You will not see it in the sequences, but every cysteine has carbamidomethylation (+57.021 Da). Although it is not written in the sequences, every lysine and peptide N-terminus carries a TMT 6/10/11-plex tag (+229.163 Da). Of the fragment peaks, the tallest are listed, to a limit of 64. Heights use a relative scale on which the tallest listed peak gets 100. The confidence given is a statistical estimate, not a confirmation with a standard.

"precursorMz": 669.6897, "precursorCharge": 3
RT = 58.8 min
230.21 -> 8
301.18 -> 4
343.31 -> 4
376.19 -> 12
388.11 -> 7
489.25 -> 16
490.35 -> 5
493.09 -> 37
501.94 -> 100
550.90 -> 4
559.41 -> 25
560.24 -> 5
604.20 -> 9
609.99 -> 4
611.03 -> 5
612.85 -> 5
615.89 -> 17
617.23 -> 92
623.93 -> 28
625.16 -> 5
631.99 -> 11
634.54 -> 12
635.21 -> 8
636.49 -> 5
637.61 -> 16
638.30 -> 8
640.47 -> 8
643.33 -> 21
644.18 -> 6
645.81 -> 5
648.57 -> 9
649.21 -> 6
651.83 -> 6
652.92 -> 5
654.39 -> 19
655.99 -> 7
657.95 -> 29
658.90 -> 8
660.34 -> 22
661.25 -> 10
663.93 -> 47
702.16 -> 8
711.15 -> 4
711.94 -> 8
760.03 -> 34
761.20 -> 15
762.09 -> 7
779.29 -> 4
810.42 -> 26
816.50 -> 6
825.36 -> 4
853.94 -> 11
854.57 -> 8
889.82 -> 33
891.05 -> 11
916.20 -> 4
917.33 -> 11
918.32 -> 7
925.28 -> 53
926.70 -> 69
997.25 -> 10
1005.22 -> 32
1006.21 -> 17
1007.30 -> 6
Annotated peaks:
376.19  y1 +K
489.25  y2 +L
604.20  y3 +D
501.94  y6^2 +QNR
559.41  y7^2 +D
810.42  y11^2
853.94  y12^2 +S
301.18  b1 +A
388.11  b2 +S
631.99  b4 +PF
1005.22  b7 +EED
702.16  b10^2 +QNR
816.50  b12^2 +DL
623.93  y8^2 or b9^2
760.03  b11^2 or y4
663.93  precursor-18^3
490.35  y2 iso1
1006.21  b7 iso1
Best candidate: ASPFEEDQNRDLK [99%]
Mods: only the fixed ones; Chemical formula: C81[13C]8H141N21[15N]2O29; Theoretical neutral mass: 2006.0475 Da; Intensity explained: 38%; Bonds covered: 8 of 12; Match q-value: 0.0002; From protein: Pumilio homolog 2 (Pum2, Q80U58); Species: Mus musculus

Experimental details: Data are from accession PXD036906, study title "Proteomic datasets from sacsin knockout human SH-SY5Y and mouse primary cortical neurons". The sample was obtained from Mus musculus. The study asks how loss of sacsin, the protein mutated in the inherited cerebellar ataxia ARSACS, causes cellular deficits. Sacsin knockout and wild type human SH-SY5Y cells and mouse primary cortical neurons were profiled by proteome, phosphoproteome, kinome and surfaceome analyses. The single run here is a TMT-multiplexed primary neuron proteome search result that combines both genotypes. The proteins underwent trypsin digestion. The technique used to fragment the peptides was CID. Expect fragment mass errors of up to 0.5 m/z.